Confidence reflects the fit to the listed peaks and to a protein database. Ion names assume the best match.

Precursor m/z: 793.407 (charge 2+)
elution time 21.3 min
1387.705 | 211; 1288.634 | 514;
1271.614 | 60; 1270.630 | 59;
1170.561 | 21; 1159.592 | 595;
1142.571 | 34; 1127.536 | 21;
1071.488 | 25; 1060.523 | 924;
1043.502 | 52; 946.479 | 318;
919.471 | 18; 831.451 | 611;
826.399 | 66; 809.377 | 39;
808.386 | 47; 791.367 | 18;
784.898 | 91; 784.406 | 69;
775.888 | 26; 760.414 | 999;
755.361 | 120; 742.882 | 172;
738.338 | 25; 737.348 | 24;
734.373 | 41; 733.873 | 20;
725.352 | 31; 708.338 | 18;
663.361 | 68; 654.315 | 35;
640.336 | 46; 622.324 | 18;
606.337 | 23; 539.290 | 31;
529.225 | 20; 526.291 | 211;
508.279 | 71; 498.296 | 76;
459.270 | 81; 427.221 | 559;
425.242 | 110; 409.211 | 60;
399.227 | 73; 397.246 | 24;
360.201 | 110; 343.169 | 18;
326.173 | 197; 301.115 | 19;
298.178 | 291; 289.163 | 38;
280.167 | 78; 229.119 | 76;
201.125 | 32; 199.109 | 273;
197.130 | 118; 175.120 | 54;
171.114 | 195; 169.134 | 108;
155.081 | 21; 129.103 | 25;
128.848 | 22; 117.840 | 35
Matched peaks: y1 = 175.120, y2 = 289.163, y3 = 360.201, y4 = 459.270, y5 = 606.337, y6 = 663.361, y7 = 760.414, y8 = 831.451, y9 = 946.479, y10 = 1060.523, y11 = 1159.592, y12 = 1288.634, y13 = 1387.705, y14 2+ = 742.882, b2 = 199.109, b3 = 298.178, b4 = 427.221, b5 = 526.291, b6 = 640.336, b7 = 755.361, b8 = 826.399, b11 = 1127.536, y10-NH3 = 1043.502, y11-NH3 = 1142.571, y12-H2O = 1270.630, y12-NH3 = 1271.614, y14-H2O 2+ = 733.873, y14-NH3 2+ = 734.373, b3-H2O = 280.167, b4-H2O = 409.211, b5-H2O = 508.279, b6-H2O = 622.324, b7-H2O = 737.348, b7-NH3 = 738.338, b8-H2O = 808.386, b8-NH3 = 809.377, a2 = 171.114, a4 = 399.227, a5 = 498.296, parent-H2O 2+ = 784.406, parent-NH3 2+ = 784.898, int(PG) = 155.081, int(PV-CO) = 169.134, int(PV) = 197.130, int(VE-CO) = 201.125, int(VE) = 229.119, int(NDA) = 301.115, int(PVE) = 326.173, int(PVEV) = 425.242, int(PVEVND) = 654.315
Call: TPVEVNDAPGFVANR, probability 99%
Modified residues: none
Elemental formula: C69H108N20O23
Monoisotopic mass: 1584.7896 Da
Bonds covered: 14 of 14
Protein match: 3-hydroxybutyryl-CoA dehydrogenase (DEACI_1117, A0A8S0WMD1)
Organism: Acididesulfobacillus acetoxydans
Precursor neutral mass: 1584.799 Da
Order not shown by the fragments: none

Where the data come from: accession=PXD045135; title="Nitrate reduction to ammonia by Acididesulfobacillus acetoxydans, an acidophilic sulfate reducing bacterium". Biological source: Acididesulfobacillus acetoxydans. The sample: strain: DSM 29876; material: cells; medium: anoxic basal medium with glycerol and yeast extract; time: mid-exponential phase; treatment: sulfate as electron acceptor (20 mM sulfate). The sample was digested using trypsin. Mass spectrometer Orbitrap Exploris 480, fragmentation HCD.